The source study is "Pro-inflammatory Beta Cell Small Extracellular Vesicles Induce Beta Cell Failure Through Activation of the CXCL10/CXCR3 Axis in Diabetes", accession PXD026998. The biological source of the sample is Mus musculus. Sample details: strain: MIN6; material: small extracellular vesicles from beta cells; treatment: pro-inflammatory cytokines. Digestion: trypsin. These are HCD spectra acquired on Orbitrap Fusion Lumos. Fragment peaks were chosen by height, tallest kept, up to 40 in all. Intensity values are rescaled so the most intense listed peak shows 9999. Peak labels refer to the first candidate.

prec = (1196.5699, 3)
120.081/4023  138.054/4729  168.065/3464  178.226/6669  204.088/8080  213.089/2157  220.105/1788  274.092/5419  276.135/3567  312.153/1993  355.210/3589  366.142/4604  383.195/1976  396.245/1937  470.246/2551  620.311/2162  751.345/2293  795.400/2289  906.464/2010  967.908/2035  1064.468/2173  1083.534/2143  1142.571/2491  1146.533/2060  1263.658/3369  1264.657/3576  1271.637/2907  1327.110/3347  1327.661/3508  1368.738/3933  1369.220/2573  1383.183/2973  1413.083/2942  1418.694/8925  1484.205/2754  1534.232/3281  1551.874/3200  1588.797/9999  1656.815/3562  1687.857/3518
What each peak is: imm. F at 120.081, b2 at 276.135, y3 at 355.210, b6 at 620.311, b7 at 751.345, y10 at 1142.571, y11 at 1271.637, y23 2+ at 1327.110, y12 at 1418.694, y27 2+ at 1534.232, y14 at 1588.797, y30 2+ at 1656.815, y15 at 1687.857
Sequences that fit:
* FQSSAVMALQ(+0.98)EAC(+57.02)EAYLVGLFEDTNLC(+57.02)AIHAK (0.60)
* FQSSAVMALQEAC(+57.02)EAYLVGLFEDTNLC(+57.02)AIHAK with an M+1 precursor (0.20)
* something unlisted (0.20)
Deamidation and a 13C precursor both add about 1 Da.
Observed mass: 3586.688 Da